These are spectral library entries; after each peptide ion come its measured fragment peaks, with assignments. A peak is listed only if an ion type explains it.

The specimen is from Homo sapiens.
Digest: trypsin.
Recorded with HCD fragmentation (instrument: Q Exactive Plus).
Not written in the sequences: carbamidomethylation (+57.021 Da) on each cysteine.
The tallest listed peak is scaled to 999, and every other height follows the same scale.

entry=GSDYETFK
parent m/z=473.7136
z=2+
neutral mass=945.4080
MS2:
102.055 (rel. 72) [imm E] 117.066 (rel. 304) [a2] 120.081 (rel. 380) [imm F]
127.050 (rel. 144) [b2-H2O] 129.102 (rel. 999) [y1-H2O] 130.086 (rel. 286) [y1-NH3]
136.076 (rel. 911) [imm Y] 145.061 (rel. 195) [b2] 147.113 (rel. 435) [y1]
175.071 (rel. 58) [internal SD-CO] 185.056 (rel. 53) [internal SD-H2O] 203.066 (rel. 54) [internal SD]
221.128 (rel. 165) [internal TF-CO] 242.077 (rel. 129) [b3-H2O] 249.123 (rel. 70) [internal TF]
251.102 (rel. 189) [internal DY-CO] 265.118 (rel. 47) [internal YE-CO] 279.097 (rel. 106) [internal DY]
293.113 (rel. 63) [internal YE] 294.181 (rel. 266) [y2] 376.150 (rel. 41) [internal YET-H2O]
394.160 (rel. 45) [internal YET] 395.228 (rel. 259) [y3] 408.140 (rel. 59) [internal DYE]
506.260 (rel. 98) [y4-H2O] 509.188 (rel. 43) [internal DYET] 524.271 (rel. 181) [y4]
687.334 (rel. 280) [y5] 784.347 (rel. 42) [y6-H2O] 802.361 (rel. 239) [y6]
Estimated confidence: 0.99

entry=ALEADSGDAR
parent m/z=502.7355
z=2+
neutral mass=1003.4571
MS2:
102.055 (rel. 110) [imm E] 112.087 (rel. 29) [imm R-NH3] 127.050 (rel. 18) [internal SG-H2O]
145.061 (rel. 67) [internal SG] 157.133 (rel. 999) [a2] 158.092 (rel. 43) [y1-NH3]
173.055 (rel. 79) [internal GD] 173.092 (rel. 37) [internal EA-CO] 175.071 (rel. 27) [internal DS-CO]
175.119 (rel. 228) [y1] 183.077 (rel. 55) [internal EA-H2O] 185.128 (rel. 437) [b2]
201.087 (rel. 19) [internal EA] 203.066 (rel. 38) [internal DS] 215.139 (rel. 63) [internal LE-CO]
229.129 (rel. 32) [y2-NH3] 243.134 (rel. 76) [internal LE] 244.092 (rel. 18) [internal GDA]
246.156 (rel. 675) [y2] 298.103 (rel. 50) [internal EAD-H2O] 314.171 (rel. 75) [b3]
316.114 (rel. 22) [internal EAD] 361.182 (rel. 27) [y3] 418.203 (rel. 102) [y4]
505.236 (rel. 432) [y5] 620.262 (rel. 247) [y6] 691.300 (rel. 354) [y7]
802.332 (rel. 104) [y8-H2O] 820.343 (rel. 512) [y8]
Estimated confidence: 0.99